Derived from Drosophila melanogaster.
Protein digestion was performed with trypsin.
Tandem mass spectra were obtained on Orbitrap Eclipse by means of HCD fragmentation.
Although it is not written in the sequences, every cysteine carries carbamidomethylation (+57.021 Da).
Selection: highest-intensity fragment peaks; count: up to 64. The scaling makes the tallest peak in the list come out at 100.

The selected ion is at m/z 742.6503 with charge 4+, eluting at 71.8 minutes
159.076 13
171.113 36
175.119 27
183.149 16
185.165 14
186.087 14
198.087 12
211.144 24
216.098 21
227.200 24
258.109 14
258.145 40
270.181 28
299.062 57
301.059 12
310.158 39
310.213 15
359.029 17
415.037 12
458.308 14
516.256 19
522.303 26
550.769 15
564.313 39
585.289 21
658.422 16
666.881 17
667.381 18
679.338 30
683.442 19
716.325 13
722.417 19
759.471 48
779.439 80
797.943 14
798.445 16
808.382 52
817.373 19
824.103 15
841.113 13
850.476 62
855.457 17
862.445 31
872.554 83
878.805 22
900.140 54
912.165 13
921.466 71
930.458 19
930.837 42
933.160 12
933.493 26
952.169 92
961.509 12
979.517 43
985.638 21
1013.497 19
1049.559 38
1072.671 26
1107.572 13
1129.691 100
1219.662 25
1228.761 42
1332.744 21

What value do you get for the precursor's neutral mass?
2966.572 Da, obtained as 4 × (m/z − 1.00728).

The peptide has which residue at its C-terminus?
Arginine, written R.

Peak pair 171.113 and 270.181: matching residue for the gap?
Here the gap is 99.068, a match for valine (V) with its residue mass of 99.068.

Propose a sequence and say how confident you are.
{"IGVLDESRM(ox)KLDYVLGLKIEDFLER": "99%"}

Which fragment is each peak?
171.113 b2
175.119 y1
270.181 b3
564.313 y4
666.881 y11^2+
667.381 y11^2+ iso1
679.338 y5
797.943 y13^2+
798.445 y13^2+ iso1
808.382 y6
824.103 y20^3+
855.457 y14^2+
862.445 y21^3+
900.140 y22^3+
921.466 y7
933.160 y23^3+
933.493 y23^3+ iso1
952.169 y24^3+
1049.559 y8
1219.662 y10
1332.744 y11
Probably mixed in: SAVVGSIITSLGILR, 2+, precursor 743.45. Ions: b2 159.076, b3 258.145, y4 458.308, y6 658.422, y7 759.471, y8 872.554, y9 985.638, y10 1072.671, y11 1129.691, y12 1228.761